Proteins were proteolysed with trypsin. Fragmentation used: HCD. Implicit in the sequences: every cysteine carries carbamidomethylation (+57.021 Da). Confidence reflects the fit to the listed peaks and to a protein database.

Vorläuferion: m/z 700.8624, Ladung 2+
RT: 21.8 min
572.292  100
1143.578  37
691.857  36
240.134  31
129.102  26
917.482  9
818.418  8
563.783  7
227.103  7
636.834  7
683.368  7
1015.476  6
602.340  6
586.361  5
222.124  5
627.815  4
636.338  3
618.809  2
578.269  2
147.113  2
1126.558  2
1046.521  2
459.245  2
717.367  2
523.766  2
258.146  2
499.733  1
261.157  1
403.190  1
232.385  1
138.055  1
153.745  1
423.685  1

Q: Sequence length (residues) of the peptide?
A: 13 amino acid residues.

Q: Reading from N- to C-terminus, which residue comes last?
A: That is lysine (K).

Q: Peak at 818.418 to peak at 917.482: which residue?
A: That is a gap of 99.064, so it matches valine (V) (residue mass 99.068).

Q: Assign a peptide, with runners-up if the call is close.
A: EKPEVTDRAGGNK
Match probability: 99%

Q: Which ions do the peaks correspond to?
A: 147.113 is y1, 261.157 is y2, 602.340 is y6, 717.367 is y7, 818.418 is y8, 917.482 is y9, 459.245 is y9++, 1046.521 is y10, 523.766 is y10++, 1143.578 is y11, 572.292 is y11++, 636.338 is y12++, 258.146 is b2, 627.815 is b12++, 129.102 is y1-H2O, 1126.558 is y11-NH3, 563.783 is y11-NH3++, 240.134 is b2-H2O, 618.809 is b12-H2O++, 691.857 is prec-H2O++, 227.103 is internal-PE